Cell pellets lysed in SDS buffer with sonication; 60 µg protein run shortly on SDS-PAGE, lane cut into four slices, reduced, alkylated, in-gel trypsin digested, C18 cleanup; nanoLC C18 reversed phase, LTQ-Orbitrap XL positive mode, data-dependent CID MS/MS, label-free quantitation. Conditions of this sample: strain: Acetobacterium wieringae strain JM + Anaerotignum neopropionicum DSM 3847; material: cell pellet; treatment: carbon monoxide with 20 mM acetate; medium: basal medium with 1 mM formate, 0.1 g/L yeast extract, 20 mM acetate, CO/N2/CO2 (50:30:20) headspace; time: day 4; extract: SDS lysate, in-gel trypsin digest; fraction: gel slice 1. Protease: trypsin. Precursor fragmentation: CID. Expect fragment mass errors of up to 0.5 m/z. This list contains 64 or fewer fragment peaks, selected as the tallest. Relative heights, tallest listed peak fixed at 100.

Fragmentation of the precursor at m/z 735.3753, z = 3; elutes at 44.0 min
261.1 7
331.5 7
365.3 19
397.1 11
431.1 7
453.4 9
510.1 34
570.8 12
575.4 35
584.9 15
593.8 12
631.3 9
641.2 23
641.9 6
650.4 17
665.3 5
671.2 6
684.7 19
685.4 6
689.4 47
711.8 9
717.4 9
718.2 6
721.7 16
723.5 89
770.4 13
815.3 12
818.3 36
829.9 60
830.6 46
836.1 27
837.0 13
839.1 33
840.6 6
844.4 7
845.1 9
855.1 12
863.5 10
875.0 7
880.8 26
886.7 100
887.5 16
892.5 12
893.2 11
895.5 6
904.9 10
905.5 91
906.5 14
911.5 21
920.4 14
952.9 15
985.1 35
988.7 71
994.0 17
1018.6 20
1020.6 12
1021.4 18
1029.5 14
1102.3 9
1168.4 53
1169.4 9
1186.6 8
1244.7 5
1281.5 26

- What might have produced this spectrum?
  * EVDAIHPGYGFLSENPLFAK | secure, 99%

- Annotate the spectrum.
  * 365.3 = y3
* 453.4 = y8(2+)
* 575.4 = y5
* 584.9 = b11-H2O(2+)
* 593.8 = b11(2+)
* 650.4 = b12(2+)
* 665.3 = b6
* 689.4 = y6
* 770.4 = y14(2+)
* 815.3 = b15(2+)
* 818.3 = y7
* 829.9 = y15-H2O(2+)
* 839.1 = y15(2+)
* 855.1 = b16-H2O(2+)
* 886.7 = y16-H2O(2+)
* 895.5 = y16(2+)
* 905.5 = y8
* 906.5 = y8 13C
* 911.5 = b17-H2O(2+)
* 920.4 = b17(2+)
* 985.1 = b18-H2O(2+)
* 988.7 = y18(2+)
* 994.0 = b18(2+)
* 1018.6 = y9
* 1020.6 = b19-H2O(2+)
* 1186.6 = b11

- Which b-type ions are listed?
  b6, b11, b12, b15, b17 and b18.

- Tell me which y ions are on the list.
  y3, y5, y6, y7, y8, y9, y14, y15, y16 and y18.